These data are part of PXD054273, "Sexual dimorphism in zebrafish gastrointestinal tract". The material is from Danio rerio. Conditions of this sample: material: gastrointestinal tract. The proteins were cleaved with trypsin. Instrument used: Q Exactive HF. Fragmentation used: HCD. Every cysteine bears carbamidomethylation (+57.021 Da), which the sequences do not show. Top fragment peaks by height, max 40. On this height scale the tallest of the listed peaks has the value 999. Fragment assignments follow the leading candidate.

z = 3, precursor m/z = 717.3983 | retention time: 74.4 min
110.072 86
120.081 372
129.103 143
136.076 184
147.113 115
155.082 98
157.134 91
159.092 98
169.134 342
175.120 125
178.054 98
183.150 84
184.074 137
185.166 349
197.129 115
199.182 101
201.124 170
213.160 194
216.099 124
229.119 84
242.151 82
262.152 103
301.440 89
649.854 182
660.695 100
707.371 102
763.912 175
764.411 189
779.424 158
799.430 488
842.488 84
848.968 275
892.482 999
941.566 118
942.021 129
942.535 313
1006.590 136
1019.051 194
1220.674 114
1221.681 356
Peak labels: 175.120 y1; 649.854 y10++; 707.371 y11++; 763.912 y12++; 799.430 y13++; 848.968 y14++; 892.482 y15++; 942.021 y16++; 660.695 y17+++; 1019.051 y18++; 155.082 int. GP; 169.134 int. PV-CO; 197.129 int. PV; 201.124 int. ID-CO; 229.119 int. ID; 120.081 imm(F); 136.076 imm(Y); 764.411 y12++ isotope
Match: IGPVSVAIDATRPQFIFYR
Match confidence: confident
Mods: none | Formula: C101H156N26O26 | Calculated monoisotopic mass: 2149.1684 Da | Error: +2.2 ppm | Intensity explained: 58%